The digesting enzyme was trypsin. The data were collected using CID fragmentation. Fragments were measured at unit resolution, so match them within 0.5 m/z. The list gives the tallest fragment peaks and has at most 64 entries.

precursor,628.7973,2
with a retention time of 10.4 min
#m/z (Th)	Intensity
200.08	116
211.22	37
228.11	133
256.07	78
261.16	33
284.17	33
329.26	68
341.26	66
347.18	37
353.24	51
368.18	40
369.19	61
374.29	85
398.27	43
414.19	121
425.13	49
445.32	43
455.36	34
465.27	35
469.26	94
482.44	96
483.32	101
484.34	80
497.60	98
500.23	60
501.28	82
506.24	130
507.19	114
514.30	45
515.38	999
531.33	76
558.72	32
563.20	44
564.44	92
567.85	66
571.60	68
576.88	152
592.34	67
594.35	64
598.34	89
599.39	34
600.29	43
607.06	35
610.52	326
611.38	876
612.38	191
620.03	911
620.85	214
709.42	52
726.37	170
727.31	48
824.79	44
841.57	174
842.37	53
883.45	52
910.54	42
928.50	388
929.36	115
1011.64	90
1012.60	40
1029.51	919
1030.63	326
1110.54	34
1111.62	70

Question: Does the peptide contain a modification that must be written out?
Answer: No reportable modification.

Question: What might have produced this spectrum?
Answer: NITSDQEQGHK
Certainty: firm

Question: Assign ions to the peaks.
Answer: 284.17 -> y(2) | 341.26 -> y(3) | 469.26 -> y(4) | 598.34 -> y(5) | 726.37 -> y(6) | 841.57 -> y(7) | 928.50 -> y(8) | 1029.51 -> y(9) | 515.38 -> y(9)++ | 228.11 -> b(2) | 329.26 -> b(3) | 531.33 -> b(5) | 1110.54 -> b(10) | 709.42 -> y(6)-NH3 | 910.54 -> y(8)-H2O | 506.24 -> y(9)-H2O++ | 211.22 -> b(2)-NH3 | 398.27 -> b(4)-H2O | 514.30 -> b(5)-NH3 | 200.08 -> a(2) | 620.03 -> p-H2O++ | 599.39 -> y(5) isotope | 727.31 -> y(6) isotope | 929.36 -> y(8) isotope | 1030.63 -> y(9) isotope